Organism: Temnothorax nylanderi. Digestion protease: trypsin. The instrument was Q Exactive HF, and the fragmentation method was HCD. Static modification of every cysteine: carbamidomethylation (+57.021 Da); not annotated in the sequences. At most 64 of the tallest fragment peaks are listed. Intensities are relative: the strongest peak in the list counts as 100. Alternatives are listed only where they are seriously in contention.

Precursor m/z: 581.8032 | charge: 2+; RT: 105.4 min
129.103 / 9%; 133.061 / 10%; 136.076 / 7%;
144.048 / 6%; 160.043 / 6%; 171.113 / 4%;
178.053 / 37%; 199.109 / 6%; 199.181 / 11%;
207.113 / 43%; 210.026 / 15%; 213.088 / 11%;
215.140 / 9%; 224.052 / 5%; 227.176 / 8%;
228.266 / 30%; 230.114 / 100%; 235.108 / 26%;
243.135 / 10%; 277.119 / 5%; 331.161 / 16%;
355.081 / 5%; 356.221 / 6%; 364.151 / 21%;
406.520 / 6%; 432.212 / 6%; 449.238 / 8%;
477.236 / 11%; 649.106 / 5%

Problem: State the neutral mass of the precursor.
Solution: 1161.592 Da, calculated as (m/z − 1.00728) × 2.

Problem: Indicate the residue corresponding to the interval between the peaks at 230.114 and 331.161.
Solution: The residue matching the gap of 101.047 is threonine (T), residue mass 101.048.

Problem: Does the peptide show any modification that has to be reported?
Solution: Nope.

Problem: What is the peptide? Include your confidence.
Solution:
* SFEILLETPN	99%

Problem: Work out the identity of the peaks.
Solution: 133.061 -> y1 | 171.113 -> TP-CO internal | 199.109 -> TP internal | 199.181 -> IL-CO internal | 207.113 -> a2 | 213.088 -> y2-NH3 | 215.140 -> EI-CO internal | 227.176 -> IL internal | 230.114 -> y2 | 235.108 -> b2 | 243.135 -> EI internal | 277.119 -> FE internal | 331.161 -> y3 | 356.221 -> EIL internal | 364.151 -> b3 | 449.238 -> a4 | 477.236 -> b4

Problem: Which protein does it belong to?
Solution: Apolipophorins (LOC112453878, A0A6J1PMU0, Temnothorax curvispinosus), residues 1003 to 1012 (shared; other genes: 1).